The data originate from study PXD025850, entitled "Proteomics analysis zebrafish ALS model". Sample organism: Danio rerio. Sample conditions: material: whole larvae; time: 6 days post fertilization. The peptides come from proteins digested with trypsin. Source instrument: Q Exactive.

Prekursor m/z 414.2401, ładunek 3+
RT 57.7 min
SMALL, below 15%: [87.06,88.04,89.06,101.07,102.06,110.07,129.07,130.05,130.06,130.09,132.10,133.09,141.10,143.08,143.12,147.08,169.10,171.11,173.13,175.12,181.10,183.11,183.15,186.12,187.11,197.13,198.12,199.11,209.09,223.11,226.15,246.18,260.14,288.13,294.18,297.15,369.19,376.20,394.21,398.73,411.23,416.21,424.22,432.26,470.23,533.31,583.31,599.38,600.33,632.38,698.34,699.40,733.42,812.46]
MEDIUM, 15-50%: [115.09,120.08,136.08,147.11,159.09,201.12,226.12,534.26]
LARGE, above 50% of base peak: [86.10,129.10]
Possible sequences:
1. GKPQPTVTWVK: secure
Mods: none | Chemical formula: C58H93N15O15 | Monoisotopic mass: 1239.6976 Da | Precursor mass error: +0.7 ppm | Intensity explained: 34% | Backbone bonds with an ion: 8 of 10 | Protein: Titin isoform X1 (ttn.2, A0AC58GHF7) | Order not shown by the fragments: G1-K2, P3-Q4
Peak labels: 147.11 y1, 246.18 y2, 432.26 y3, 533.31 y4, 632.38 y5, 733.42 y6, 186.12 b2, 411.23 b4, 129.10 y1-18, 130.09 y1-17, 812.46 y7-18, 169.10 b2-17, 133.09 b3-18(2+), 394.21 b4-17, 101.07 immonium Q, 159.09 immonium W